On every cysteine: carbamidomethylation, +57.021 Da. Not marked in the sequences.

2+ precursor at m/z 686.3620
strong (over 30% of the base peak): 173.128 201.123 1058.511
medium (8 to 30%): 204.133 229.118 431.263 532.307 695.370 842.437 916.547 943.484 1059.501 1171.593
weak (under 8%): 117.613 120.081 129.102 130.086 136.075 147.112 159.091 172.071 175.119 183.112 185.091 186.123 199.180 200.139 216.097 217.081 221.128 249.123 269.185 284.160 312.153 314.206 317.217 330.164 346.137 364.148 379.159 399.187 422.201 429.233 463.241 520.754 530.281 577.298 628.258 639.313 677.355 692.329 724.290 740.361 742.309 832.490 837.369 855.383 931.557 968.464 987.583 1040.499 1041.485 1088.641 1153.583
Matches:
1. SLLDTFYTNIGK (99%)
Formula: C63H98N14O20 | Mass error: +0.9 ppm | Bonds covered: 10 of 11 | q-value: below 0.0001 | Precursor neutral mass: 1370.709 Da
Explained peaks:
120.081 imm F
129.102 y1-H2O
130.086 y1-NH3
136.075 imm Y
147.112 y1
173.128 a2
183.112 b2-H2O
186.123 y2-H2O
201.123 b2
204.133 y2
216.097 int TN
217.081 int DT
221.128 int TF-CO
229.118 int LD
249.123 int TF
312.153 int LDT-H2O
314.206 b3
317.217 y3
330.164 int LDT
346.137 int DTF-H2O
364.148 int DTF
379.159 int YTN
429.233 b4
431.263 y4
463.241 y8-H2O++
520.754 y9-H2O++
530.281 b5
532.307 y5
577.298 y10-H2O++
695.370 y6
842.437 y7
943.484 y8
1040.499 y9-H2O
1041.485 y9-NH3
1058.511 y9
1153.583 y10-H2O
1171.593 y10

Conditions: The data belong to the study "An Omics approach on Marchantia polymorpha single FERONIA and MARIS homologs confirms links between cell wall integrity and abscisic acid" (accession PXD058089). This one is from Marchantia polymorpha. Experimental condition: run type: fraction series; material: thallus with rhizoids; pooled conditions: Tak-1, Tak-2, Mpfer-1, Mpmri-1; extract: strong cation exchange fractionation; fraction: SCX fraction 8. Peptides were generated by digestion with trypsin. Run on Q Exactive Plus, fragmented with HCD.